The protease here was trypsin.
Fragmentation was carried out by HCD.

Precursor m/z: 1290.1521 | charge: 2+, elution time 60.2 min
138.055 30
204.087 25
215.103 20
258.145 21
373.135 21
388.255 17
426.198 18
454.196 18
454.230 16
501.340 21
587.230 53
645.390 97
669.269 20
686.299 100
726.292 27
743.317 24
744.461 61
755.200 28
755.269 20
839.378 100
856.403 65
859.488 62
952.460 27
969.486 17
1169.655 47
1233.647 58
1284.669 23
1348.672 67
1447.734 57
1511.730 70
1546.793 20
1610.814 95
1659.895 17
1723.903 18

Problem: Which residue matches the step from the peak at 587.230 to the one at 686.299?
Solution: Here the gap is 99.069, a match for valine (V) with its residue mass of 99.068.

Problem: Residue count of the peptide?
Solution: A total of 24 residues.

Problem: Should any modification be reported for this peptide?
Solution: Yes, the following: deamidation on N12 and oxidation on M15.

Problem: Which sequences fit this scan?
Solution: DVEENVGLIVYN[Deamidated]GAM[Oxidation]VDVGSLLQK
P(correct): 0.99

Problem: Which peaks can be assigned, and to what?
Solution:
| m/z | ion |
|---|---|
| 215.10 | b2+ |
| 258.15 | y2-NH3+ |
| 373.14 | int(EEN) |
| 388.26 | y3+ |
| 501.34 | y4+ |
| 587.23 | b5+ |
| 645.39 | y6+ |
| 669.27 | b6-NH3+ |
| 686.30 | b6+ |
| 726.29 | b7-NH3+ |
| 743.32 | b7+ |
| 744.46 | y7+ |
| 839.38 | b8-NH3+ |
| 856.40 | b8+ |
| 859.49 | y8+ |
| 952.46 | b9-NH3+ |
| 969.49 | b9+ |
| 1169.66 | y12-CH4SO+ |
| 1233.65 | y12+ |
| 1284.67 | y13-CH4SO+ |
| 1348.67 | y13+ |
| 1447.73 | y14-CH4SO+ |
| 1511.73 | y14+ |
| 1610.81 | y15+ |
| 1659.90 | y16-CH4SO+ |
| 1723.90 | y16+ |

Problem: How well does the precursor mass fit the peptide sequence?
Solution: The computed m/z is 1290.1491; the error is therefore +2.3 ppm.

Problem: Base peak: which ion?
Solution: m/z 839.378: b8-NH3+, the first 8 residues (DVEENVGL), charge 1+ after loss of ammonia.

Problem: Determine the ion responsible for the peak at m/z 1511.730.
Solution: It is y14+ at m/z 1511.730: the last 14 residues (YNGAMVDVGSLLQK), charge 1+.

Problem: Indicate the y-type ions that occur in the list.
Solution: y3, y4, y6, y7, y8, y12, y13, y14, y15 and y16.